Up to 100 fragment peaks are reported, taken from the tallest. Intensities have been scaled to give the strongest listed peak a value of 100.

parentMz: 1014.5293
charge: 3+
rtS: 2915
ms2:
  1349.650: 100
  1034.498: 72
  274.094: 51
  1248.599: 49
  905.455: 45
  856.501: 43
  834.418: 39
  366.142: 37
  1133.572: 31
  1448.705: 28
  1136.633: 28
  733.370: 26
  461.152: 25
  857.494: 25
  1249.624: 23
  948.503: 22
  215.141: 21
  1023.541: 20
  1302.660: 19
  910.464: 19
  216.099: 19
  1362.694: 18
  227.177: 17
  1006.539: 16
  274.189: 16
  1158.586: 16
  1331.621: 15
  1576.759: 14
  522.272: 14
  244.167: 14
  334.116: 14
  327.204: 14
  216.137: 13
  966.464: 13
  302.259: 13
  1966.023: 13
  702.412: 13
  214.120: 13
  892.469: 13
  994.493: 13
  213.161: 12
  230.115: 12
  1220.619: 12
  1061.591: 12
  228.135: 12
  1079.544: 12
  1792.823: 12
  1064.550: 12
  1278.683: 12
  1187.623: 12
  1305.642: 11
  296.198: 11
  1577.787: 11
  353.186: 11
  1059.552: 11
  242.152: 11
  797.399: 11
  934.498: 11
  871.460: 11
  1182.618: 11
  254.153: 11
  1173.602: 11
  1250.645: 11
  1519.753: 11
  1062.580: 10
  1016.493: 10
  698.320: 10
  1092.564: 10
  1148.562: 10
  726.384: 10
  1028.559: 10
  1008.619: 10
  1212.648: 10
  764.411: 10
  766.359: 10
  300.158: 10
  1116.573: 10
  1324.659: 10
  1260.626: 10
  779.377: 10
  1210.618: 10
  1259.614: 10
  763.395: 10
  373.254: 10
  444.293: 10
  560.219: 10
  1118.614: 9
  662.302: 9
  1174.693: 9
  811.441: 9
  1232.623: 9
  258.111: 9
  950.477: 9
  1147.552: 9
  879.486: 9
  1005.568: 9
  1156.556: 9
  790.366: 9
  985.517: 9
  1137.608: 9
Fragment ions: 274.19 -> y2 | 373.25 -> y3 | 444.29 -> y4 | 733.37 -> y6 | 834.42 -> y7 | 905.46 -> y8 | 1034.50 -> y9 | 1133.57 -> y10 | 1248.60 -> y11 | 1349.65 -> y12 | 1448.71 -> y13 | 1519.75 -> y14 | 1576.76 -> y15 | 1792.82 -> y17 | 698.32 -> b6 | 797.40 -> b7 | 910.46 -> b8 | 1023.54 -> b9 | 1136.63 -> b10 | 1016.49 -> y9-H2O | 1331.62 -> y12-H2O | 779.38 -> b7-H2O | 892.47 -> b8-H2O | 1006.54 -> b9-NH3 | 1118.61 -> b10-H2O | 228.14 -> internal-GAV | 300.16 -> internal-VEA
Proposed peptide: TASQYFVLLLLTDGAVTDVEATC[Carbamidomethyl]EAVVR
Confidence: firm, 99%
Not ruled out: none close
Modified residues: carbamidomethylation on C23 | Calculated monoisotopic mass: 3040.5427 Da | Precursor error: +7.7 ppm | Intensity explained: 39% | Bonds covered: 19 of 27 | Order not shown by the fragments: T1-F6, T12-D13, C23-E24, V27-R28

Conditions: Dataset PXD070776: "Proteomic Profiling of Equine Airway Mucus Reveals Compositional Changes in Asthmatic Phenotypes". The sample comes from Equus caballus. Sample details: material: airway mucus from bronchoalveolar lavage fluid; extract: Alcian Blue precipitated mucus pellet, FASP tryptic digest. Protease: trypsin. The spectra come from Q Exactive HF, and fragmentation was by HCD.